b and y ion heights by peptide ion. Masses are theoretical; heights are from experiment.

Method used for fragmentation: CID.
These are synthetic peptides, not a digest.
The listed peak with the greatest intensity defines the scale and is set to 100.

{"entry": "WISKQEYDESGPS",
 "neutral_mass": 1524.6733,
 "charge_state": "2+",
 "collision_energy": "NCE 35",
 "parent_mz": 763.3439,
 "ms2": {"1226.517": [100, "y11"],"1323.585": [94, "b11"],"935.462": [67, "b7"],"1266.564": [66, "b10"],"1179.532": [62, "b9"],"754.289": [61, "y7"],"1050.489": [37, "b8"],"591.226": [36, "y6"],"643.356": [24, "b5"],"347.156": [21, "y4"],"772.399": [21, "b6"],"1011.390": [20, "y9"],"883.332": [16, "y8"],"662.296": [15, "b11(2+)"],"710.823": [15, "b12(2+)"],"300.171": [14, "b2"],"260.124": [13, "y3"],"476.199": [12, "y5"],"590.269": [12, "b9(2+)"],"1139.485": [11, "y10"],"670.304": [8, "y12(2+)"],"387.203": [7, "b3"],"515.298": [5, "b4"],"633.786": [5, "b10(2+)"],"613.762": [3, "y11(2+)"],"468.235": [2, "b7(2+)"],"525.748": [2, "b8(2+)"],"570.246": [2, "y10(2+)"],"1339.601": [2, "y12"]}}

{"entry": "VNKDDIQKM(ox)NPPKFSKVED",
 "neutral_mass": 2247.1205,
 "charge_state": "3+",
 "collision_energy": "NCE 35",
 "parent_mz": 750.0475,
 "ms2": {"953.964": [100, "y16(2+)"],"993.527": [70, "b17(2+)"],"896.451": [60, "y15(2+)"],"523.779": [57, "y9(2+)"],"718.366": [57, "y12(2+)"],"838.937": [50, "y14(2+)"],"1018.012": [47, "y17(2+)"],"1046.552": [33, "y9"],"685.352": [30, "b6"],"457.241": [23, "b4"],"572.267": [23, "b5"],"943.993": [23, "b16(2+)"],"949.499": [23, "y8"],"601.795": [20, "b10(2+)"],"650.322": [20, "b11(2+)"],"724.351": [20, "y6"],"941.505": [20, "b8"],"654.319": [17, "y11(2+)"],"1202.583": [17, "b10"],"813.410": [13, "b7"],"1058.049": [13, "b18(2+)"],"782.395": [10, "y13(2+)"],"1160.595": [10, "y10"],"342.214": [7, "b3"],"475.253": [7, "y8(2+)"],"544.774": [7, "b9(2+)"],"577.283": [7, "y5"],"580.801": [7, "y10(2+)"],"698.848": [7, "b12(2+)"],"879.946": [7, "b15(2+)"],"263.087": [3, "y2"],"362.156": [3, "y3"],"490.251": [3, "y4"],"836.430": [3, "b14(2+)"],"852.446": [3, "y7"],"1075.033": [3, "y18(2+)"],"1088.541": [3, "b9"]}}

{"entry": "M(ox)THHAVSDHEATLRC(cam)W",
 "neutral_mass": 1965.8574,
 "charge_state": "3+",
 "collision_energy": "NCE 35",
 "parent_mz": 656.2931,
 "ms2": {"634.313": [100, "y4"],"806.398": [96, "y6"],"581.241": [82, "b10(2+)"],"536.753": [65, "y8(2+)"],"791.365": [55, "y13(2+)"],"735.361": [49, "y5"],"935.440": [47, "y7"],"616.759": [45, "b11(2+)"],"637.783": [43, "y10(2+)"],"516.719": [39, "b9(2+)"],"594.245": [39, "b5"],"895.373": [35, "b8"],"722.836": [25, "y12(2+)"],"859.894": [25, "y14(2+)"],"801.876": [22, "b14(2+)"],"521.229": [16, "y3"],"523.208": [14, "b4"],"687.317": [14, "y11(2+)"],"693.314": [14, "b6"],"723.825": [12, "b13(2+)"],"365.128": [8, "y2"],"448.190": [8, "b8(2+)"],"347.160": [6, "b6(2+)"],"1072.499": [6, "y8"],"249.090": [4, "b2"],"297.626": [4, "b5(2+)"],"386.149": [4, "b3"],"780.346": [4, "b7"],"881.891": [4, "b15(2+)"],"910.418": [4, "y15(2+)"],"368.184": [2, "y5(2+)"],"468.224": [2, "y7(2+)"],"1032.432": [2, "b9"],"1274.558": [2, "y10"]}}

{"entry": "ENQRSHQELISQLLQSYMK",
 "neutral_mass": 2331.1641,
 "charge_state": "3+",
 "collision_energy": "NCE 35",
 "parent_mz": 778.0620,
 "ms2": {"769.391": [100, "y6"],"561.768": [92, "b9(2+)"],"618.310": [75, "b10(2+)"],"1097.566": [56, "y9"],"725.855": [50, "b12(2+)"],"902.969": [44, "y15(2+)"],"838.939": [43, "b14(2+)"],"505.771": [42, "y8(2+)"],"656.307": [36, "y5"],"528.253": [32, "b4"],"661.826": [32, "b11(2+)"],"1093.537": [32, "b18(2+)"],"882.475": [29, "y7"],"946.485": [26, "b16(2+)"],"1010.534": [26, "y8"],"752.343": [20, "b6"],"441.217": [17, "y3"],"726.892": [16, "y12(2+)"],"1028.016": [16, "b17(2+)"],"1210.650": [16, "y10"],"662.371": [15, "y11(2+)"],"782.397": [8, "b13(2+)"],"1009.445": [8, "b8"],"1102.068": [8, "y18(2+)"],"441.741": [7, "y7(2+)"],"549.287": [7, "y9(2+)"],"615.284": [7, "b5"],"1323.734": [6, "y11"],"1045.047": [5, "y17(2+)"],"376.675": [4, "b6(2+)"],"880.402": [4, "b7"],"1122.529": [4, "b9"],"1452.777": [4, "y12"],"278.153": [3, "y2"],"372.151": [3, "b3"],"385.199": [3, "y6(2+)"],"790.921": [3, "y13(2+)"],"981.017": [3, "y16(2+)"],"1235.613": [3, "b10"],"1322.645": [3, "b11"],"244.093": [2, "b2"],"328.657": [2, "y5(2+)"],"859.451": [2, "y14(2+)"]}}

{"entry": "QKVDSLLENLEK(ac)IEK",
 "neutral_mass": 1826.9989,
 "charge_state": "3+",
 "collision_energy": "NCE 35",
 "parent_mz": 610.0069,
 "ms2": {"688.388": [100, "y5"],"570.817": [91, "b10(2+)"],"841.454": [68, "b14(2+)"],"514.275": [39, "b9(2+)"],"915.515": [37, "y7"],"776.933": [34, "b13(2+)"],"559.345": [31, "y4"],"457.253": [24, "b8(2+)"],"522.782": [24, "y8(2+)"],"635.338": [23, "b11(2+)"],"801.472": [22, "y6"],"458.261": [21, "y7(2+)"],"389.239": [17, "y3"],"671.372": [17, "b6"],"720.391": [17, "b12(2+)"],"784.456": [17, "b7"],"1027.542": [17, "b9"],"1044.557": [17, "y8"],"579.324": [16, "y9(2+)"],"276.155": [14, "y2"],"392.732": [14, "b7(2+)"],"913.499": [11, "b8"],"401.239": [7, "y6(2+)"],"635.866": [5, "y10(2+)"],"786.430": [4, "y13(2+)"],"336.190": [3, "b6(2+)"],"344.697": [3, "y5(2+)"],"356.229": [3, "b3"],"471.256": [3, "b4"],"558.288": [2, "b5"],"679.382": [2, "y11(2+)"],"1140.626": [2, "b10"],"257.161": [1, "b2"],"736.896": [1, "y12(2+)"],"1157.641": [1, "y9"],"1269.668": [1, "b11"]}}

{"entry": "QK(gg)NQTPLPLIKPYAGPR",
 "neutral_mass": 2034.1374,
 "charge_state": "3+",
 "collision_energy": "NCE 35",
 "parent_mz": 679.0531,
 "ms2": {"661.403": [100, "y12(2+)"],"711.927": [36, "y13(2+)"],"556.335": [29, "y10(2+)"],"660.346": [25, "y6"],"832.978": [17, "y15(2+)"],"775.956": [12, "y14(2+)"],"563.294": [7, "y5"],"788.441": [5, "y7"],"1111.662": [4, "y10"],"371.204": [3, "b2"],"451.266": [3, "y8(2+)"],"811.406": [3, "b6"],"901.525": [3, "y8"],"394.724": [2, "y7(2+)"],"612.877": [2, "y11(2+)"],"613.305": [2, "b4"],"1014.609": [2, "y9"],"243.127": [1, "b3(2+)"],"567.817": [1, "b9(2+)"],"624.359": [1, "b10(2+)"],"924.490": [1, "b7"]}}

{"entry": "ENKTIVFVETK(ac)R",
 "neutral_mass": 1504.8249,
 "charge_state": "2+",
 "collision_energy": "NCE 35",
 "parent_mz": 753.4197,
 "ms2": {"821.452": [100, "y6"],"920.520": [92, "y7"],"1134.652": [51, "y9"],"1033.604": [41, "y8"],"575.315": [37, "y4"],"674.383": [32, "y5"],"631.877": [29, "y10(2+)"],"688.898": [28, "y11(2+)"],"567.830": [25, "y9(2+)"],"685.388": [20, "b6"],"446.272": [18, "y3"],"586.320": [14, "b5"],"1060.567": [9, "b9"],"473.235": [8, "b4"],"931.525": [8, "b8"],"832.456": [7, "b7"],"1262.747": [6, "y10"],"345.224": [5, "y2"],"372.188": [4, "b3"],"460.764": [4, "y7(2+)"],"1331.721": [4, "b11"],"244.093": [3, "b2"],"411.229": [3, "y6(2+)"],"530.787": [3, "b9(2+)"],"1161.615": [3, "b10"],"343.198": [2, "b6(2+)"],"581.311": [2, "b10(2+)"],"666.364": [2, "b11(2+)"],"416.732": [1, "b7(2+)"]}}

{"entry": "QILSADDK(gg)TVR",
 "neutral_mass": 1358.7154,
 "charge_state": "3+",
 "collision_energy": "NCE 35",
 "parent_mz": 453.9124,
 "ms2": {"442.266": [100, "b4"],"503.252": [77, "y8(2+)"],"559.794": [30, "y9(2+)"],"375.235": [26, "y3"],"366.704": [24, "y5(2+)"],"309.190": [20, "y4(2+)"],"424.217": [20, "y6(2+)"],"274.187": [10, "y2"],"175.119": [7, "y1"],"459.736": [6, "y7(2+)"],"543.775": [6, "b9(2+)"],"242.150": [3, "b2"],"493.251": [3, "b8(2+)"],"617.373": [3, "y4"],"628.330": [2, "b6"],"732.400": [2, "y5"],"743.357": [2, "b7"],"616.336": [1, "y10(2+)"]}}

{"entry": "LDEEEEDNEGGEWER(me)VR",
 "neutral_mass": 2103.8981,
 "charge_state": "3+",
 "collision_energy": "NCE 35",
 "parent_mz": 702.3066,
 "ms2": {"938.901": [100, "y15(2+)"],"809.858": [76, "y13(2+)"],"874.380": [56, "y14(2+)"],"745.289": [40, "b6"],"680.816": [33, "y11(2+)"],"996.414": [29, "y16(2+)"],"623.302": [22, "y10(2+)"],"501.759": [14, "y8(2+)"],"229.118": [8, "b2"],"487.203": [7, "b4"],"566.281": [6, "y9(2+)"],"616.246": [6, "b5"],"358.161": [5, "b3"],"444.738": [3, "y6(2+)"],"473.249": [3, "y7(2+)"],"860.316": [3, "b7"],"444.304": [2, "y3"],"1103.401": [2, "b9"],"380.217": [1, "y5(2+)"],"573.347": [1, "y4"],"1002.512": [1, "y8"]}}

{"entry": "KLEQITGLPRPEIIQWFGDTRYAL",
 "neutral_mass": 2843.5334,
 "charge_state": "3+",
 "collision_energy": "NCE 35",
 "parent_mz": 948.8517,
 "ms2": {"1117.092": [100, "y19(2+)"],"623.351": [70, "y5"],"883.525": [68, "b8"],"1111.602": [68, "b19(2+)"],"1302.184": [57, "y22(2+)"],"1066.568": [43, "y18(2+)"],"1358.726": [43, "y23(2+)"],"981.515": [40, "y16(2+)"],"1173.634": [40, "y20(2+)"],"1237.663": [40, "y21(2+)"],"859.004": [24, "b15(2+)"],"685.349": [18, "y11(2+)"],"795.400": [18, "y7"],"1128.547": [15, "y9"],"1025.578": [12, "b17(2+)"],"1038.057": [12, "y17(2+)"],"738.378": [11, "y6"],"806.412": [11, "y13(2+)"],"1240.176": [10, "b21(2+)"],"932.989": [9, "y15(2+)"],"713.419": [8, "b6"],"612.372": [7, "b5"],"794.975": [7, "b14(2+)"],"854.938": [7, "y14(2+)"],"371.229": [5, "b3"],"681.891": [5, "b12(2+)"],"770.441": [5, "b7"],"1054.089": [5, "b18(2+)"],"1162.126": [5, "b20(2+)"],"1256.606": [5, "y10"],"442.266": [4, "b8(2+)"],"568.843": [4, "b10(2+)"],"1136.679": [4, "b10"],"1369.690": [4, "y11"],"1611.817": [4, "y13"],"471.738": [3, "y8(2+)"],"522.303": [3, "y4"],"628.807": [3, "y10(2+)"],"741.891": [3, "y12(2+)"],"952.044": [3, "b16(2+)"],"980.578": [3, "b9"],"1482.774": [3, "y12"],"357.213": [2, "b6(2+)"],"398.203": [2, "y7(2+)"],"490.792": [2, "b9(2+)"],"499.287": [2, "b4"],"617.369": [2, "b11(2+)"],"942.468": [2, "y8"],"1233.731": [2, "b11"],"1321.708": [2, "b22(2+)"],"1357.227": [2, "b23(2+)"],"1362.774": [2, "b12"],"1588.942": [2, "b14"],"1708.869": [2, "y14"],"312.179": [1, "y5(2+)"],"366.202": [1, "y3"],"564.777": [1, "y9(2+)"],"1475.858": [1, "b13"]}}

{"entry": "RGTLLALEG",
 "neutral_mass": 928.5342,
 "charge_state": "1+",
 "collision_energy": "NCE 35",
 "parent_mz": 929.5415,
 "ms2": {"854.509": [100, "b8"],"725.467": [13, "b7"],"541.346": [7, "b5"],"612.383": [7, "b6"],"428.262": [4, "b4"]}}

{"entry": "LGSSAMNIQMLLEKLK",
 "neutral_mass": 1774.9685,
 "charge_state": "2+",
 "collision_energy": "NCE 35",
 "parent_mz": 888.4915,
 "ms2": {"1229.729": [100, "y10"],"1002.602": [90, "y8"],"831.950": [76, "y15(2+)"],"1360.769": [66, "y11"],"1115.686": [60, "y9"],"743.503": [53, "y6"],"803.439": [52, "y14(2+)"],"874.543": [52, "y7"],"759.923": [48, "y13(2+)"],"630.419": [36, "y5"],"716.407": [28, "y12(2+)"],"774.381": [28, "b8"],"517.334": [26, "y4"],"815.439": [24, "b15(2+)"],"680.888": [22, "y11(2+)"],"388.292": [17, "y3"],"1388.691": [17, "b13"],"1431.806": [17, "y12"],"1629.870": [16, "b15"],"1146.565": [14, "b11"],"1259.649": [12, "b12"],"661.297": [10, "b7"],"1033.480": [10, "b10"],"758.897": [9, "b14(2+)"],"1516.786": [9, "b14"],"416.214": [7, "b5"],"547.254": [7, "b6"],"615.368": [7, "y10(2+)"],"902.440": [5, "b9"],"1518.838": [5, "y13"],"260.197": [3, "y2"],"501.804": [3, "y8(2+)"]}}

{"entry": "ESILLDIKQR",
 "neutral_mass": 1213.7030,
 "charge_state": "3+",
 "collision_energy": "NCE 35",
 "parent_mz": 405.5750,
 "ms2": {"330.166": [100, "b3"],"386.737": [60, "y6(2+)"],"443.250": [36, "b4"],"272.682": [7, "y4(2+)"],"499.821": [6, "y8(2+)"]}}

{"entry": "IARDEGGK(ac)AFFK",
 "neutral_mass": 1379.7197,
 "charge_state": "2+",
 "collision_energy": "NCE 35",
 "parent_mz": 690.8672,
 "ms2": {"1087.553": [100, "b10"],"940.485": [66, "b9"],"1234.621": [50, "b11"],"869.448": [31, "b8"],"294.181": [27, "y2"],"796.435": [27, "y7"],"456.257": [22, "b4"],"441.250": [21, "y3"],"512.287": [21, "y4"],"585.299": [21, "b5"],"925.478": [18, "y8"],"682.392": [16, "y5"],"1040.505": [13, "y9"],"470.746": [11, "b9(2+)"],"634.325": [8, "y11(2+)"],"544.280": [7, "b10(2+)"],"435.227": [6, "b8(2+)"],"598.807": [5, "y10(2+)"],"642.321": [5, "b6"],"341.230": [4, "b3"],"617.814": [4, "b11(2+)"],"699.342": [4, "b7"],"739.414": [4, "y6"],"321.664": [1, "b6(2+)"]}}